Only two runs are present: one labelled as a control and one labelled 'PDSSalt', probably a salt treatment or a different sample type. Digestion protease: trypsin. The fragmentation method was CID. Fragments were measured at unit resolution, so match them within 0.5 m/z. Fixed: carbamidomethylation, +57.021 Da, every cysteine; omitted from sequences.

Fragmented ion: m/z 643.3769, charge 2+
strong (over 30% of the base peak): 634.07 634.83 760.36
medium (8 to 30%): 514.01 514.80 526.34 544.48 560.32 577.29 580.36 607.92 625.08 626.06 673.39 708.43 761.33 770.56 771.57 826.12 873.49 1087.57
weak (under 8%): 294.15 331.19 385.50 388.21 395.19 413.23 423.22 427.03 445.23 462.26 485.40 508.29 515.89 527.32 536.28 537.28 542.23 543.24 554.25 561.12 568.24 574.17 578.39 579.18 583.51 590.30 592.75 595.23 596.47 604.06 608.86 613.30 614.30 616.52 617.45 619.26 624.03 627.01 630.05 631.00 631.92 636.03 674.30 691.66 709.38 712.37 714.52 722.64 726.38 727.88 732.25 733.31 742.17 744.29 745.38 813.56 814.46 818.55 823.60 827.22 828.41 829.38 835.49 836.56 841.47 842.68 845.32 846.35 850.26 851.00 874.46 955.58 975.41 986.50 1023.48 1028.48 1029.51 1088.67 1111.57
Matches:
  VVTILSIDGGGVR | 99%
Modified residues: none; Molecular formula: C56H100N16O18; Error: -0.7 ppm; Intensity explained: 43%; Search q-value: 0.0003; Neutral mass: 1284.739 Da; Order taken from the database: G11-V12
Interpreted peaks: 331.19 (y3), 388.21 (y4), 445.23 (y5), 560.32 (y6), 673.39 (y7), 760.36 (y8), 873.49 (y9), 986.50 (y10), 1087.57 (y11), 544.48 (y11²⁺), 413.23 (b4), 526.34 (b5), 613.30 (b6), 726.38 (b7), 841.47 (b8), 955.58 (b10), 1111.57 (b12), 542.23 (y6-H2O), 395.19 (b4-H2O), 508.29 (b5-H2O), 708.43 (b7-H2O), 634.07 (p-H2O²⁺), 527.32 (b5+i), 614.30 (b6+i), 674.30 (y7+i), 709.38 (b7-H2O+i), 761.33 (y8+i), 874.46 (y9+i), 1088.67 (y11+i)